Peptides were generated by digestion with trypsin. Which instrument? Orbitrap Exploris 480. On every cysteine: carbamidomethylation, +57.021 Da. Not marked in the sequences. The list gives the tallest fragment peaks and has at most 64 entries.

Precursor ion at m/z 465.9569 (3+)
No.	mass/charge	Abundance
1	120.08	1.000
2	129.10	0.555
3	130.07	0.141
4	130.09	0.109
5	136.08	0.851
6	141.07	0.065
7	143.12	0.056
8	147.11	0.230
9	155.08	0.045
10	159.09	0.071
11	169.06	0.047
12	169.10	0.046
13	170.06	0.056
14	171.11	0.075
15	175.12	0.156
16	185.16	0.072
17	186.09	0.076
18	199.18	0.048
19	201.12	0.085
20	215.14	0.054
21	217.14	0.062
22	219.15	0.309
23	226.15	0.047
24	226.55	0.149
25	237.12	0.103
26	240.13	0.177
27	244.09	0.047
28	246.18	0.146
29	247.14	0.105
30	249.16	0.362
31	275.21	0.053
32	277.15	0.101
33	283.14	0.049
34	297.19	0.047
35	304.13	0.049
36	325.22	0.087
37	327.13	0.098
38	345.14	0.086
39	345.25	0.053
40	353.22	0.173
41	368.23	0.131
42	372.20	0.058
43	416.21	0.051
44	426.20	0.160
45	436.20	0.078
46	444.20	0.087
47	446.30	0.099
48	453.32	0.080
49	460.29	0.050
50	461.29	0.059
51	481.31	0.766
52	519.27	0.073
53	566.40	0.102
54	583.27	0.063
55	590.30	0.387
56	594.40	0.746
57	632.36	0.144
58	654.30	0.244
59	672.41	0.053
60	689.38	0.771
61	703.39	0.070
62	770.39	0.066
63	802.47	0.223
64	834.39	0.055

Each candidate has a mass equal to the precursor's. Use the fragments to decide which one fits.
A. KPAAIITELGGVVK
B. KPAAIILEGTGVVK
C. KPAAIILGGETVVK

Answer: C (KPAAIILGGETVVK). Looking at matched b and y ions, we get 9 for A, 10 for B and 12 for C.

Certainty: 0.99
Ions assigned: 147.11 [y1]; 246.18 [y2]; 345.25 [y3]; 446.30 [y4]; 632.36 [y6]; 689.38 [y7]; 802.47 [y8]; 226.15 [b2]; 297.19 [b3]; 368.23 [b4]; 481.31 [b5]; 594.40 [b6]; 129.10 [y1-H2O]; 130.09 [y1-NH3]; 215.14 [y4-NH3++]; 453.32 [a5]; 566.40 [a6]; 240.13 [internal-PAA]; 244.09 [internal-GGE]; 345.14 [internal-GGET]; 353.22 [internal-PAAI]